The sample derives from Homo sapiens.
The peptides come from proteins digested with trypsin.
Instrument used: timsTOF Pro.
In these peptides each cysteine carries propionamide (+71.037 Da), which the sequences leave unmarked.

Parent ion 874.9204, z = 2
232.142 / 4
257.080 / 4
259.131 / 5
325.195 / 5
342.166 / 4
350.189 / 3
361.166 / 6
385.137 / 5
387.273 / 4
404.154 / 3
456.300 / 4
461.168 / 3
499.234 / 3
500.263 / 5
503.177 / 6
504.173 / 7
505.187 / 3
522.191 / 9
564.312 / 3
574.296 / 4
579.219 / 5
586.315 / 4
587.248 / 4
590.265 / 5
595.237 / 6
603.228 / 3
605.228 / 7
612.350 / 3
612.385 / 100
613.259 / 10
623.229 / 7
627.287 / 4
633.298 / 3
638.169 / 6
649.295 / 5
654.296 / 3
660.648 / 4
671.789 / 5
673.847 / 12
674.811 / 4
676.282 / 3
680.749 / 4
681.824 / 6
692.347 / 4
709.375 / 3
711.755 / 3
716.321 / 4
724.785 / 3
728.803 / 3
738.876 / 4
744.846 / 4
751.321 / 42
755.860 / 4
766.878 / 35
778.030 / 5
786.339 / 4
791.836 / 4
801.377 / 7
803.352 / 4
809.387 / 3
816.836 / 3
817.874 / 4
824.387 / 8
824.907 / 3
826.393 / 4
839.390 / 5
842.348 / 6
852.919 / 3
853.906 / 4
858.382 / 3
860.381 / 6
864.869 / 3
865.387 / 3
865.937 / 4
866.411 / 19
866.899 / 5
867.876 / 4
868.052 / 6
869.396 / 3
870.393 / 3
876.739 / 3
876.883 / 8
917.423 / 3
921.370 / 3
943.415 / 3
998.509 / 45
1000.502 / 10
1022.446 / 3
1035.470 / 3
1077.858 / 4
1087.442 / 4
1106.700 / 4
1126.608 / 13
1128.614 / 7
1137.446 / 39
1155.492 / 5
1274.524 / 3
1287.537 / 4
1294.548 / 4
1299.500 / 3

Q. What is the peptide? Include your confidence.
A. TDGEGYKPCDPQVIR
Confidence: confident, 99%

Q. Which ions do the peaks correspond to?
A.
387.273,y3
612.385,y5
998.509,y8
1126.608,y9
673.847,y11^2+
766.878,y13^2+
824.387,y14^2+
623.229,b6
751.321,b7
1137.446,b10
385.137,b4-18
605.228,b6-18
595.237,a6
866.411,precursor-17^2+

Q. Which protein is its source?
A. Spectrin beta chain, non-erythrocytic 1 (SPTBN1, Q01082), residues 596 to 610.

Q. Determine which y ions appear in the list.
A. y3, y5, y8, y9, y11, y13 and y14.